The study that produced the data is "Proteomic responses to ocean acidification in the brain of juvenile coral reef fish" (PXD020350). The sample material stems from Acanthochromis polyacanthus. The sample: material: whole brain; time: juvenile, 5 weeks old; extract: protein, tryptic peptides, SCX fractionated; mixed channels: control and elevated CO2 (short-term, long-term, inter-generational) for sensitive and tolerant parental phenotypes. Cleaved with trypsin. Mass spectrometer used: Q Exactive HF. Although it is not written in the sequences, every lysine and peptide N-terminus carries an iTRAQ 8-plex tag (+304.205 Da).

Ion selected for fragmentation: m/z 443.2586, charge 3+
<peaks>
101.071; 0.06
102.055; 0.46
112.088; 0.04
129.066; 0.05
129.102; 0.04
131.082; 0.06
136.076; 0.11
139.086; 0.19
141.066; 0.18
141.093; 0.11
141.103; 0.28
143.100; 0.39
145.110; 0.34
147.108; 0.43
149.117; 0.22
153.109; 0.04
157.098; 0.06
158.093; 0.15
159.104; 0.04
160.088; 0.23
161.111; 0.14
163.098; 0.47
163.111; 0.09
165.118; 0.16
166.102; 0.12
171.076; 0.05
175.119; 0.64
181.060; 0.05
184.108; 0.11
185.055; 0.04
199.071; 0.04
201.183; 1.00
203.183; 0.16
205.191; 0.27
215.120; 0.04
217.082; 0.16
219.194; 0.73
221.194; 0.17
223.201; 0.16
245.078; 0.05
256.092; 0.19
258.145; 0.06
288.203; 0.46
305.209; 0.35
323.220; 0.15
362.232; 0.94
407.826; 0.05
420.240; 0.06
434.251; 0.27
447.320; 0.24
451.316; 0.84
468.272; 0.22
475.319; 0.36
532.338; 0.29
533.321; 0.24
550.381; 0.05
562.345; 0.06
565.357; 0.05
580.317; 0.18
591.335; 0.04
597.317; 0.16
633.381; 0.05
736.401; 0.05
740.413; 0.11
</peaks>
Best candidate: GLGTDEK (strong)
Mods: only the fixed ones; Theoretical neutral mass: 1326.7605 Da; Backbone bonds with an ion: 5 of 6; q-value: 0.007; Order taken from the database: D5-E6
Interpreted peaks: 102.06 imm. E, 305.21 intact tag, 362.23 b1, 447.32 a2, 451.32 y1, 475.32 b2, 532.34 b3, 562.35 y2-H2O, 633.38 b4